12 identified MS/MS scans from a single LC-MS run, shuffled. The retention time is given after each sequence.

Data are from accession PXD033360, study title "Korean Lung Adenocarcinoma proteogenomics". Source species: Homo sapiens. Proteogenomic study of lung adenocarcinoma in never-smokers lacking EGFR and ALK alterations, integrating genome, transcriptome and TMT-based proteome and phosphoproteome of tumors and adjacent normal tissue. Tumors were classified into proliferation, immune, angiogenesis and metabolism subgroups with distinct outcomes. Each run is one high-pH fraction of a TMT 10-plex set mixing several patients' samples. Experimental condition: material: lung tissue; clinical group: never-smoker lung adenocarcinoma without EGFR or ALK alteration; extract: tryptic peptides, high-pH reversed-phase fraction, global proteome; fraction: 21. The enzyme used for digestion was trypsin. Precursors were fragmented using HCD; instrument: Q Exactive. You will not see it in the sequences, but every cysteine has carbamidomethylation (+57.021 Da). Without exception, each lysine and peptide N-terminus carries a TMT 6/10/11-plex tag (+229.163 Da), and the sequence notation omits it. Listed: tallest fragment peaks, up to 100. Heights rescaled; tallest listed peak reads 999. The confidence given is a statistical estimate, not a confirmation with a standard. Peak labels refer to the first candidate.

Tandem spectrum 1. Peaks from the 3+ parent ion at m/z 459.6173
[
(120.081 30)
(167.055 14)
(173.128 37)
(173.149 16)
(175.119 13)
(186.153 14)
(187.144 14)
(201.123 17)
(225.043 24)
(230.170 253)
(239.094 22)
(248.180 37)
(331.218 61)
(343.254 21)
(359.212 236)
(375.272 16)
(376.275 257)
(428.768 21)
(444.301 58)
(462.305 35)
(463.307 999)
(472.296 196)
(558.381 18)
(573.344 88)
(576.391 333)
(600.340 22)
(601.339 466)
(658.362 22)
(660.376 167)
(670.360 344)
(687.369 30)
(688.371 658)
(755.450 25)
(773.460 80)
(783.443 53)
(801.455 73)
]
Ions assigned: 173.128 [SI-CO internal]; 201.123 [SI internal]; 230.170 [tag ion]; 331.218 [a1]; 359.212 [b1]; 376.275 [y1]; 444.301 [a2]; 463.307 [y2]; 472.296 [b2]; 558.381 [y3-H2O]; 573.344 [a3]; 576.391 [y3]; 601.339 [b3]; 660.376 [a4]; 670.360 [b4-H2O]; 688.371 [b4]; 773.460 [a5]; 783.443 [b5-H2O]; 801.455 [b5]
Proposed sequence: ELESIISK, 99%
Retention time: 149.1 min

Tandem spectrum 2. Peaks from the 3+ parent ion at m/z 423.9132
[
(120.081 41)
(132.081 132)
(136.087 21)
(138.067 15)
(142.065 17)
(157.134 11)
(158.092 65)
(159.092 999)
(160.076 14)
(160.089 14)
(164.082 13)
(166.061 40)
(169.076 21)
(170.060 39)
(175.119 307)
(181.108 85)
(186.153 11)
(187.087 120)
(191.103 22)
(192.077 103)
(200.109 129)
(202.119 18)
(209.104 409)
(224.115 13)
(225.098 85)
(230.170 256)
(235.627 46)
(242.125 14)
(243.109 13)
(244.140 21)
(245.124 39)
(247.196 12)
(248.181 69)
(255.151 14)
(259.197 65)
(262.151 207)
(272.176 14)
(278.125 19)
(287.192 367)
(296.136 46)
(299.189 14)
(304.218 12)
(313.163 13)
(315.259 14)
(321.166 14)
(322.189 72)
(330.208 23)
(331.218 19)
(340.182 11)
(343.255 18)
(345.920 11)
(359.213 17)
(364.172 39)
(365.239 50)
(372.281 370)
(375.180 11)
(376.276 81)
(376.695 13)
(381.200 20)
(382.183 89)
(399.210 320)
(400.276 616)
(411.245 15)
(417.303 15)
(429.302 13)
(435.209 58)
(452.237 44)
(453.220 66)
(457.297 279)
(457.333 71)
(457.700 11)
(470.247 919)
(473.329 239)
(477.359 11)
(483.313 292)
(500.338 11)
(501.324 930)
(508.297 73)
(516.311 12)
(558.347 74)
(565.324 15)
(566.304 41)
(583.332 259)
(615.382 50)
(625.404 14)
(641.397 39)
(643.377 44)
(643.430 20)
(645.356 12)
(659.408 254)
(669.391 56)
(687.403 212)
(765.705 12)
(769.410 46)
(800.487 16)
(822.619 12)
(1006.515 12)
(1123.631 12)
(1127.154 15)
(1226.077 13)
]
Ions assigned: 158.092 [y1-NH3]; 159.092 [imm W]; 175.119 [y1]; 181.108 [AH-CO internal]; 191.103 [y3-H2O++]; 200.109 [y3++]; 209.104 [AH internal]; 225.098 [HS internal]; 230.170 [tag ion]; 235.627 [y4++]; 244.140 [y2-H2O]; 245.124 [y2-NH3]; 259.197 [a1]; 262.151 [y2]; 278.125 [AHS-H2O internal]; 287.192 [b1]; 296.136 [AHS internal]; 322.189 [IAH internal]; 372.281 [a2]; 376.695 [y6-NH3++]; 381.200 [y3-H2O]; 382.183 [y3-NH3]; 399.210 [y3]; 400.276 [b2]; 452.237 [y4-H2O]; 453.220 [y4-NH3]; 470.247 [y4]; 473.329 [a3]; 483.313 [b3-H2O]; 501.324 [b3]; 565.324 [y5-H2O]; 566.304 [y5-NH3]; 583.332 [y5]; 659.408 [a4]; 669.391 [b4-H2O]; 687.403 [b4]; 769.410 [y6]; 800.487 [b5]
Proposed sequence: GLTWIAHSR, 99%
Retention time: 120.2 min

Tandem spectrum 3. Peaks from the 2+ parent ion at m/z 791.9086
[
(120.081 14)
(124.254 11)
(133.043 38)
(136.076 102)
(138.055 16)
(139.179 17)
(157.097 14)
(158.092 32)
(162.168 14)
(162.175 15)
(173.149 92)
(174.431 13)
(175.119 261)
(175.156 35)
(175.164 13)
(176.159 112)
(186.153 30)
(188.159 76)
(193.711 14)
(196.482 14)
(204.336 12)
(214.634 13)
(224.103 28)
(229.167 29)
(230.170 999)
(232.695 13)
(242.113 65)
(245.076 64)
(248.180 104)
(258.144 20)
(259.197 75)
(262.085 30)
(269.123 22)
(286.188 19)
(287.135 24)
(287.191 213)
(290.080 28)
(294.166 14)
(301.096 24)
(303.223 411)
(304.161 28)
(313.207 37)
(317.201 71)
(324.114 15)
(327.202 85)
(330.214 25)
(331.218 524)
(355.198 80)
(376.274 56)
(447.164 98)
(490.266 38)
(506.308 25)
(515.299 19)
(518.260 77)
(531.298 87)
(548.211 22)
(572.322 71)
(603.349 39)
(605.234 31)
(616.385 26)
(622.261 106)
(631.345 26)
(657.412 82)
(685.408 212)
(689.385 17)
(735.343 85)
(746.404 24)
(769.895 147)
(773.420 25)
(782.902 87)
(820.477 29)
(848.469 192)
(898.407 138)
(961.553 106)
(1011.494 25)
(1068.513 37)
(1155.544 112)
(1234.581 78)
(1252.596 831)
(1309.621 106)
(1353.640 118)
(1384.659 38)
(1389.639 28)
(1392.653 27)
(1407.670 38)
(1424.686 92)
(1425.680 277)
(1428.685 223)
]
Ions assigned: 133.043 [imm C(cam)]; 136.076 [imm Y]; 158.092 [y1-NH3]; 175.119 [y1]; 224.103 [PSG-H2O internal]; 230.170 [tag ion]; 242.113 [PSG internal]; 258.144 [SGL internal]; 262.085 [TC internal]; 287.135 [y2-NH3]; 290.080 [CE internal]; 303.223 [a1]; 304.161 [y2]; 331.218 [b1]; 355.198 [PSGL internal]; 447.164 [y3-NH3]; 515.299 [b3]; 518.260 [PSGLY internal]; 548.211 [y4-NH3]; 572.322 [b4]; 605.234 [y5-NH3]; 622.261 [y5]; 631.345 [PSGLYL internal]; 657.412 [a5]; 685.408 [b5]; 735.343 [y6]; 782.902 [precursor-H2O++]; 820.477 [a6]; 848.469 [b6]; 898.407 [y7]; 961.553 [b7]; 1011.494 [y8]; 1068.513 [y9]; 1155.544 [y10]; 1234.581 [y11-H2O]; 1252.596 [y11]
Proposed sequence: TPSGLYLGTCER, 99%
Retention time: 128.8 min

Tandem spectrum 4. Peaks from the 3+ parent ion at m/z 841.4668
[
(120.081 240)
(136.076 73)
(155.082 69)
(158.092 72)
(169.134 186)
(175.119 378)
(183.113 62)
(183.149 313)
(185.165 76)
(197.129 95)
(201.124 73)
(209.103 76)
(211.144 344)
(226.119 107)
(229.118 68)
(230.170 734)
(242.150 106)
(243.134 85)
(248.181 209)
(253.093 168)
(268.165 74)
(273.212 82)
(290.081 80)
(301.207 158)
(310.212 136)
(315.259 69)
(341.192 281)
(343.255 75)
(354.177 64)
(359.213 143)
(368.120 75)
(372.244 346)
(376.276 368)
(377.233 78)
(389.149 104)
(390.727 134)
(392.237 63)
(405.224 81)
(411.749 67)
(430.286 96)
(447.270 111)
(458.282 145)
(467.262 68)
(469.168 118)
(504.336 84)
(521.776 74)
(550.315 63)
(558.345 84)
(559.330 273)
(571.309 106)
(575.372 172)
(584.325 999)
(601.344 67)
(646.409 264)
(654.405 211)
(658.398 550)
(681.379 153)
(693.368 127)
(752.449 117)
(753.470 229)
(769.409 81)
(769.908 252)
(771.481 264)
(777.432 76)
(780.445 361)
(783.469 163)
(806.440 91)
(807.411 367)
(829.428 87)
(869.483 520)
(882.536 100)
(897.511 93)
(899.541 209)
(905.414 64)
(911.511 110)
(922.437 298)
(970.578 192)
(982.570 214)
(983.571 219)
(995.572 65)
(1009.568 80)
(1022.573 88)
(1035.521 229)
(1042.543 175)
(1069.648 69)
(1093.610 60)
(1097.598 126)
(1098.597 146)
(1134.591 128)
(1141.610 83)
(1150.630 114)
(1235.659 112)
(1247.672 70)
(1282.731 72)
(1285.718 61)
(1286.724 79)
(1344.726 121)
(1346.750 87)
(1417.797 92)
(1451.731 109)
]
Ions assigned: 230.170 [tag ion]; 359.213 [b1]; 376.276 [y1]; 392.237 [y5++]; 430.286 [a2]; 458.282 [b2]; 504.336 [y2]; 558.345 [y3-NH3]; 575.372 [y3]; 646.409 [y4]; 654.405 [b4]; 753.470 [b5]; 783.469 [y5]; 882.536 [y6]; 1042.543 [b7]; 1141.610 [b8]; 1282.731 [y10]
Proposed sequence: EVPVVCEVVSEAIVHAAQK, 90%
Retention time: 170.7 min

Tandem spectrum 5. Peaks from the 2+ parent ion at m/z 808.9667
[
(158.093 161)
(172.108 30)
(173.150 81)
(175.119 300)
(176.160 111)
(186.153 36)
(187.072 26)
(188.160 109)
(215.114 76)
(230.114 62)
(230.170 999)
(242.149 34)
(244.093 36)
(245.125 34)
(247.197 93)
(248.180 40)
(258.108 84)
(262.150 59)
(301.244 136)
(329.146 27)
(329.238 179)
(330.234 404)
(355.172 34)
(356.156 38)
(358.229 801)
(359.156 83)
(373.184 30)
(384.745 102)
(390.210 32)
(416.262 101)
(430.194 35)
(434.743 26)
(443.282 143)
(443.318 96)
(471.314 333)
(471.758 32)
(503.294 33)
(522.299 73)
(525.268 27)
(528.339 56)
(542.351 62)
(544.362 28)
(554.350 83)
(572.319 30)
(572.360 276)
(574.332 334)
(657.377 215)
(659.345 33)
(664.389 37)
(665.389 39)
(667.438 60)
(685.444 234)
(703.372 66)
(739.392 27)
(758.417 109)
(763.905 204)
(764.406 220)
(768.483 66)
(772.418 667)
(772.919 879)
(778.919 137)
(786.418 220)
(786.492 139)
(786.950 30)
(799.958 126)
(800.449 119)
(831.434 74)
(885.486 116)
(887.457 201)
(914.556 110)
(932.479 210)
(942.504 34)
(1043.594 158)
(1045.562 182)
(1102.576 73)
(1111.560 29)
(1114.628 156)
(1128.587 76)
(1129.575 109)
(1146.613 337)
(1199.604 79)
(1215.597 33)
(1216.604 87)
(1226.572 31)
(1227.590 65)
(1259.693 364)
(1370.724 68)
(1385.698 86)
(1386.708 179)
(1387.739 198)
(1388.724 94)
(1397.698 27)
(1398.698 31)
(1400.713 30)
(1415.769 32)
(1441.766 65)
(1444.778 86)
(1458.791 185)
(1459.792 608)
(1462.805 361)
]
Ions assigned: 158.093 [y1-NH3]; 175.119 [y1]; 230.170 [tag ion]; 245.125 [y2-NH3]; 262.150 [y2]; 329.146 [QEA internal]; 330.234 [a1]; 358.229 [b1]; 359.156 [TQE internal]; 373.184 [y3-NH3]; 390.210 [y3]; 430.194 [TQEA internal]; 443.318 [a2]; 471.314 [b2]; 503.294 [y4]; 544.362 [a3]; 554.350 [b3-H2O]; 572.360 [b3]; 574.332 [y5]; 667.438 [b4-H2O]; 685.444 [b4]; 703.372 [y6]; 768.483 [b5-H2O]; 786.492 [b5]; 799.958 [precursor-H2O++]; 800.449 [precursor-NH3++]; 831.434 [y7]; 914.556 [b6]; 932.479 [y8]; 1043.594 [b7]; 1045.562 [y9]; 1114.628 [b8]; 1129.575 [y10-NH3]; 1146.613 [y10]; 1259.693 [y11]
Proposed sequence: QLTLTQEALQSR, 90%
Retention time: 134.0 min

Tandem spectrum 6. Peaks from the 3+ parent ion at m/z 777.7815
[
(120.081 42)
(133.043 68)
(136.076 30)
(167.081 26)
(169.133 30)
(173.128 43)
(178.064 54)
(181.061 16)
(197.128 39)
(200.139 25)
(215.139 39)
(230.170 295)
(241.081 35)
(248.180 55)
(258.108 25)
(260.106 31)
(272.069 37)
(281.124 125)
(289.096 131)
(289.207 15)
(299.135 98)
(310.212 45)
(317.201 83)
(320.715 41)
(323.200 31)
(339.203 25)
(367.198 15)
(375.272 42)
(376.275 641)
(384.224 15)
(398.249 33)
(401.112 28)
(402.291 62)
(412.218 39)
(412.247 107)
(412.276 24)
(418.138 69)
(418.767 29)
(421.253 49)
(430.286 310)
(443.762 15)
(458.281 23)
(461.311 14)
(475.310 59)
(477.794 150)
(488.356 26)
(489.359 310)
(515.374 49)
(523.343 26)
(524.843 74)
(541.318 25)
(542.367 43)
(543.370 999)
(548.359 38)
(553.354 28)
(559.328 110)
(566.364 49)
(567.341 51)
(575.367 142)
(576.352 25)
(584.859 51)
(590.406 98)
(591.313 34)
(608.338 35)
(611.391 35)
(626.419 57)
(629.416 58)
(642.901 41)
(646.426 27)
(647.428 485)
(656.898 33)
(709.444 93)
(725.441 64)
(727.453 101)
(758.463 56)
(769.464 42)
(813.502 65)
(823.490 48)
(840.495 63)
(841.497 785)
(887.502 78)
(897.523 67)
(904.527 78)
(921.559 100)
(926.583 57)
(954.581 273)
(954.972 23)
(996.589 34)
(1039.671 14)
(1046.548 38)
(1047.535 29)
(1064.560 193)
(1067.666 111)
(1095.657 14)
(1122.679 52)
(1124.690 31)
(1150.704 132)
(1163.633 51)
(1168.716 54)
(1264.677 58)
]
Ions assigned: 133.043 [imm C(cam)]; 197.128 [LT-H2O internal]; 215.139 [LT internal]; 230.170 [tag ion]; 258.108 [QE internal]; 260.106 [VC internal]; 281.124 [PSN-H2O internal]; 289.096 [CQ internal]; 289.207 [a1]; 299.135 [PSN internal]; 317.201 [b1]; 376.275 [y1]; 402.291 [a2]; 412.218 [LPSN internal]; 412.276 [b2-H2O]; 418.138 [CQE internal]; 430.286 [b2]; 443.762 [y6-H2O++]; 489.359 [y2]; 515.374 [a3]; 543.370 [b3]; 590.406 [y3]; 629.416 [y4-H2O]; 647.428 [y4]; 709.444 [b5-H2O]; 727.453 [b5]; 758.463 [y5-H2O]; 813.502 [a6]; 823.490 [b6-H2O]; 841.497 [b6]; 887.502 [y6-NH3]; 904.527 [y6]; 926.583 [a7]; 954.581 [b7]; 1039.671 [a8]; 1046.548 [y7-H2O]; 1047.535 [y7-NH3]; 1064.560 [y7]; 1067.666 [b8]; 1150.704 [b9-H2O]; 1163.633 [y8]; 1168.716 [b9]; 1264.677 [y9]
Proposed sequence: SILPSNLLTVCQEGTLK, 99%
Retention time: 167.3 min

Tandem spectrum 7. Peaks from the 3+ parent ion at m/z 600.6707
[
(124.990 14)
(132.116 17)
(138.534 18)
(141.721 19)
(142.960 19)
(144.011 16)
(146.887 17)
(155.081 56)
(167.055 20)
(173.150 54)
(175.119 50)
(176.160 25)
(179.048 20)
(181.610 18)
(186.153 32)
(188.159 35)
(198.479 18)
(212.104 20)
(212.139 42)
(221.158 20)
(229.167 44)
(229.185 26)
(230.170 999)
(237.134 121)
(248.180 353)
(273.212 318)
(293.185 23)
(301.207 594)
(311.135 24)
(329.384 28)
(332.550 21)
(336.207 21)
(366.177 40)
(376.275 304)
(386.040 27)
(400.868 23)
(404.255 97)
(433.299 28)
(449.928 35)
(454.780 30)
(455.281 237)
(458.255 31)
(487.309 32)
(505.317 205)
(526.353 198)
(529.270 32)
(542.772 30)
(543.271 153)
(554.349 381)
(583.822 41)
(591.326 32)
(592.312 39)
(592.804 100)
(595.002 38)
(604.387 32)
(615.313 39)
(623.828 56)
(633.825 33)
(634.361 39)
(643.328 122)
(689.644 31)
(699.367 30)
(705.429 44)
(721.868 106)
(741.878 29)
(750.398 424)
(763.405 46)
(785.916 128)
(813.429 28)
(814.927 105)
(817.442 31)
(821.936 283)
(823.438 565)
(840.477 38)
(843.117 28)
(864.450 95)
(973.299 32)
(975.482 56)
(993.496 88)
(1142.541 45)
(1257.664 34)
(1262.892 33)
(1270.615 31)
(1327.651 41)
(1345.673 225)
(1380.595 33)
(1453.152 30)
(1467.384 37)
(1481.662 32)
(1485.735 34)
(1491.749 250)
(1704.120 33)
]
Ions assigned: 230.170 [tag ion]; 273.212 [a1]; 301.207 [b1]; 376.275 [y1]; 404.255 [b6++]; 455.281 [b3]; 487.309 [y2-H2O]; 505.317 [y2]; 526.353 [a4]; 554.349 [b4]; 583.822 [b9++]; 615.313 [y8-NH3++]; 623.828 [y8++]; 634.361 [y3]; 741.878 [y11-NH3++]; 750.398 [y11++]; 763.405 [y4]; 864.450 [y5]; 975.482 [y6-H2O]; 993.496 [y6]
Proposed sequence: APGVPRETEEEK, 99%
Retention time: 95.2 min

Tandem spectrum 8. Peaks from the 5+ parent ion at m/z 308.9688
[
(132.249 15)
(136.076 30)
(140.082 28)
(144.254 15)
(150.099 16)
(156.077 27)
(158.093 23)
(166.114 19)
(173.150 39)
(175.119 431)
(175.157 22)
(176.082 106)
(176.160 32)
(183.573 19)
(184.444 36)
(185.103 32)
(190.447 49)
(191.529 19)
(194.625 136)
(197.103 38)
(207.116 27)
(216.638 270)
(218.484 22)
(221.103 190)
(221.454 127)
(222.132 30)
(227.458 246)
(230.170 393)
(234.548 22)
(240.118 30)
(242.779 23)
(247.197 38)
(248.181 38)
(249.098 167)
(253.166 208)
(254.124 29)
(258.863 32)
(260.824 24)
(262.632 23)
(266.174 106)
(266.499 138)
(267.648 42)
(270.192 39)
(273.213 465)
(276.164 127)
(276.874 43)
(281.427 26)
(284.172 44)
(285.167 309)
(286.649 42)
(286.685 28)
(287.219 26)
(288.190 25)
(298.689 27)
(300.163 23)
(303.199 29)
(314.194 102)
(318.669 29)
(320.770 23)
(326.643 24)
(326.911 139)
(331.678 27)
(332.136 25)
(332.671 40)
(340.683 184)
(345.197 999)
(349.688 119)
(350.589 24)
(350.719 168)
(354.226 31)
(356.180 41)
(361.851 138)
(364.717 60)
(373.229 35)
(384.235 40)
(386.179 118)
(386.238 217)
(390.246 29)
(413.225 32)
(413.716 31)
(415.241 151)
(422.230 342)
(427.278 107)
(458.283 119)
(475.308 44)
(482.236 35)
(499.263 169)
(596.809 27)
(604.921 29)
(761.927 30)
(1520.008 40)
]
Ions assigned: 158.093 [y1-NH3]; 166.114 [y2++]; 175.119 [y1]; 190.447 [y4+++]; 216.638 [y3++]; 230.170 [tag ion]; 270.192 [LR internal]; 276.164 [y4-H2O++]; 285.167 [y4++]; 298.689 [b3-H2O++]; 314.194 [y2-NH3]; 340.683 [y5-H2O++]; 345.197 [b1]; 349.688 [y5++]; 361.851 [y8+++]; 364.717 [b4++]; 384.235 [LRN internal]; 386.179 [RND internal]; 413.225 [b5-H2O++]; 413.716 [b5-NH3++]; 415.241 [y3-NH3]; 422.230 [b5++]; 458.283 [b2]; 499.263 [LRND internal]
Proposed sequence: DLRNDEHTRR, 99%
Retention time: 56.5 min

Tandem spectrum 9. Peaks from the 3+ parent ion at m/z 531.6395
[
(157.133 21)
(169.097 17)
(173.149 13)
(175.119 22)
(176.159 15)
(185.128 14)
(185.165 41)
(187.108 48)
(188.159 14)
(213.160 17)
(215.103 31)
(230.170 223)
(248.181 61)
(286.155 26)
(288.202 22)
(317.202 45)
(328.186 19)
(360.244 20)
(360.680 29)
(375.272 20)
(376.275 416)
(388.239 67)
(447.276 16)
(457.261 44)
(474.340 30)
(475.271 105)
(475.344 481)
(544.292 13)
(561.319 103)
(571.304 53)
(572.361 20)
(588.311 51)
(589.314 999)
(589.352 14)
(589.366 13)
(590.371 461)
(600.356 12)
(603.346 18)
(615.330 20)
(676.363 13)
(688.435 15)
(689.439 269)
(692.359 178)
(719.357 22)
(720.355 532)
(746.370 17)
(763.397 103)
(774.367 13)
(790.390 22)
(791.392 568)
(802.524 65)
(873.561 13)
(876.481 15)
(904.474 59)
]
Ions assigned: 157.133 [AI-CO internal]; 185.128 [AI internal]; 185.165 [IV-CO internal]; 187.108 [VD-CO internal]; 213.160 [IV internal]; 215.103 [VD internal]; 230.170 [tag ion]; 317.202 [b1]; 328.186 [IVD internal]; 360.244 [a2]; 376.275 [y1]; 388.239 [b2]; 447.276 [a3]; 457.261 [b3-H2O]; 475.271 [b3]; 475.344 [y2]; 561.319 [a4]; 571.304 [b4-H2O]; 572.361 [y3-H2O]; 589.314 [b4]; 590.371 [y3]; 603.346 [y9++]; 689.439 [y4]; 692.359 [a5]; 720.355 [b5]; 763.397 [a6]; 774.367 [b6-NH3]; 791.392 [b6]; 802.524 [y5]; 873.561 [y6]; 876.481 [a7]; 904.474 [b7]
Proposed sequence: SASNMAIVDVK, 99%
Retention time: 135.2 min

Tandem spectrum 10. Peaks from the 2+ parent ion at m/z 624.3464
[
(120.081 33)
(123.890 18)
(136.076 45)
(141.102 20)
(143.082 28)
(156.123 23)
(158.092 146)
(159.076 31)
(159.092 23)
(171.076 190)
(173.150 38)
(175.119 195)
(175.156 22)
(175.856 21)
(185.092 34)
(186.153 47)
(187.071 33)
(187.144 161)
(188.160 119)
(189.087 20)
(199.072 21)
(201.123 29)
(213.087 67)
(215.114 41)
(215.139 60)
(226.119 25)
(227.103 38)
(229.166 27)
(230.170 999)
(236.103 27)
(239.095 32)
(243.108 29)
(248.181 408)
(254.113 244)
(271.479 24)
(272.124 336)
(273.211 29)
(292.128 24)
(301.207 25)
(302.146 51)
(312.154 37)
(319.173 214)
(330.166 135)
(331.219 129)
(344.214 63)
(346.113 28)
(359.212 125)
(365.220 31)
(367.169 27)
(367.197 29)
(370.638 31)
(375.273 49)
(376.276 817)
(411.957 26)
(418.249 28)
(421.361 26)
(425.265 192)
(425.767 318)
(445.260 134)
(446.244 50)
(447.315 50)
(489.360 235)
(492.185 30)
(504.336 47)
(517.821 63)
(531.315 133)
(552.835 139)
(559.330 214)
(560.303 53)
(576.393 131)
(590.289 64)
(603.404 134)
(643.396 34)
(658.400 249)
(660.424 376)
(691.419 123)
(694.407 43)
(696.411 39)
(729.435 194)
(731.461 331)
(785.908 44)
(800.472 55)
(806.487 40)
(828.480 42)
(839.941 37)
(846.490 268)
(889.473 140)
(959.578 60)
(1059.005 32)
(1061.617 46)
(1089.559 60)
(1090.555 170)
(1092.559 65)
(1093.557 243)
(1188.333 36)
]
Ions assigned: 158.092 [y1-NH3]; 175.119 [y1]; 215.114 [y2-NH3]; 230.170 [tag ion]; 302.146 [y3-NH3]; 319.173 [y3]; 331.219 [a1]; 359.212 [b1]; 418.249 [a2]; 446.244 [b2]; 559.330 [b3]; 590.289 [y6]; 658.400 [b4]; 729.435 [b5]; 800.472 [b6]; 889.473 [y9]
Proposed sequence: ESLVAAESGR, 90%
Retention time: 106.3 min

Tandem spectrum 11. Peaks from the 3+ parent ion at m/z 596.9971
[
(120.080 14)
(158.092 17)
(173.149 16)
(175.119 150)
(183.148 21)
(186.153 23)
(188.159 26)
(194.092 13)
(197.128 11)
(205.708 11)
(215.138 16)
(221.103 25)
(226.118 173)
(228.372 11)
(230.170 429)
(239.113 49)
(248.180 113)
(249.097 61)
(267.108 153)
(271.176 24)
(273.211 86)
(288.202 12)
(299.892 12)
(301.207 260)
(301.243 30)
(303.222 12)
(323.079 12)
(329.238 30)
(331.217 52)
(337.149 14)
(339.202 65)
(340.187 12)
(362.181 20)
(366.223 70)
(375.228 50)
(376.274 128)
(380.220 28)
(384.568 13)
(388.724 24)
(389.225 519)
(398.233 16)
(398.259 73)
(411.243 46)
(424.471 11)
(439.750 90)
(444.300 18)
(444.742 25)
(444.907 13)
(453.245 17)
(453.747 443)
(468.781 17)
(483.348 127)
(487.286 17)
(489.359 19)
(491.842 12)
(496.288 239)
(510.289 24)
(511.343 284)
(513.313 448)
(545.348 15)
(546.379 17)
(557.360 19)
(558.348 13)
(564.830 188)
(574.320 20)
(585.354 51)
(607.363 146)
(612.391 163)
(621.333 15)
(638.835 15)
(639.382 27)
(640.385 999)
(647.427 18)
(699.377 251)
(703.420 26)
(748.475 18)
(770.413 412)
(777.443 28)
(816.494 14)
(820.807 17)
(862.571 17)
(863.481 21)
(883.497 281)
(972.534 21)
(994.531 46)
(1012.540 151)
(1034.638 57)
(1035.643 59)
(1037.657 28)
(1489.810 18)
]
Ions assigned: 158.092 [y1-NH3]; 175.119 [y1]; 226.118 [PQ internal]; 230.170 [tag ion]; 239.113 [EH-CO internal]; 249.097 [EH-H2O internal]; 267.108 [EH internal]; 271.176 [y2-NH3]; 273.211 [a1]; 288.202 [y2]; 301.207 [b1]; 339.202 [PQL internal]; 340.187 [PLE internal]; 380.220 [b5-H2O++]; 389.225 [b5++]; 398.259 [b2]; 444.742 [b6-H2O++]; 453.747 [b6++]; 483.348 [a3]; 496.288 [y4-NH3]; 510.289 [b7++]; 511.343 [b3]; 513.313 [y4]; 574.320 [b9++]; 612.391 [a4]; 638.835 [b10++]; 640.385 [b4]; 699.377 [y6]; 770.413 [y7]; 777.443 [b5]; 883.497 [y8]; 994.531 [y9-H2O]; 1012.540 [y9]
Proposed sequence: APLEHELAGEPQLR, 99%
Likely also present: TITSALK (2+, m/z 596.39): 376.274 [y1]; 444.300 [b2]; 489.359 [y2]; 545.348 [b3]; 647.427 [y4]; 703.420 [b5]; 748.475 [y5]
Retention time: 124.3 min

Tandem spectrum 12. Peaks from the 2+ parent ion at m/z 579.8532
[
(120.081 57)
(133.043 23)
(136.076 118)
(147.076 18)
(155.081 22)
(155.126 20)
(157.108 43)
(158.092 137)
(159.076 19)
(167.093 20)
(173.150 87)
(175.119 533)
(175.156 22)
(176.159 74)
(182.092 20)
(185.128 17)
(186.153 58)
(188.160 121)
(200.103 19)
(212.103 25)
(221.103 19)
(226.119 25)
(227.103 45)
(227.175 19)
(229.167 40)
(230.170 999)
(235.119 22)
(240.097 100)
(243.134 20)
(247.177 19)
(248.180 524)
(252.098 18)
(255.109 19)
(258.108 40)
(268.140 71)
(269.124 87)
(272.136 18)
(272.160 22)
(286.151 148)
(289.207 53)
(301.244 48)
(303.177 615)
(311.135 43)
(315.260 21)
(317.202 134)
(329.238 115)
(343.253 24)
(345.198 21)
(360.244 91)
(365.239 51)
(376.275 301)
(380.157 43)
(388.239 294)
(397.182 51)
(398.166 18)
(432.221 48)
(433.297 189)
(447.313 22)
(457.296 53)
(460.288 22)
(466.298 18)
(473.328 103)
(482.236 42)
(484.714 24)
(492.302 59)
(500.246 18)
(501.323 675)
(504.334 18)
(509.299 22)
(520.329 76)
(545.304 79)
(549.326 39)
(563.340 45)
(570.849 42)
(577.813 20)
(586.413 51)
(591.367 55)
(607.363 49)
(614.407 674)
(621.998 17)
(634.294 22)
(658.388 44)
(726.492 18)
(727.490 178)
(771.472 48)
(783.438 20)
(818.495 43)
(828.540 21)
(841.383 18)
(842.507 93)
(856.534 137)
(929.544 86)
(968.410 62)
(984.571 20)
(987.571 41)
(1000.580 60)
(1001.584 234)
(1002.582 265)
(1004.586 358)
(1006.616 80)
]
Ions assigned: 157.108 [y1-H2O]; 158.092 [y1-NH3]; 175.119 [y1]; 185.128 [AL internal]; 227.175 [LI internal]; 230.170 [tag ion]; 240.097 [EQ-H2O internal]; 243.134 [IE internal]; 258.108 [EQ internal]; 286.151 [y2-NH3]; 289.207 [a1]; 303.177 [y2]; 317.202 [b1]; 360.244 [a2]; 388.239 [b2]; 432.221 [y3]; 473.328 [a3]; 501.323 [b3]; 545.304 [y4]; 570.849 [precursor-H2O++]; 586.413 [a4]; 614.407 [b4]; 658.388 [y5]; 727.490 [b5]; 771.472 [y6]; 828.540 [a6]; 842.507 [y7]; 856.534 [b6]
Proposed sequence: SALIIEQR, 99%
Retention time: 120.6 min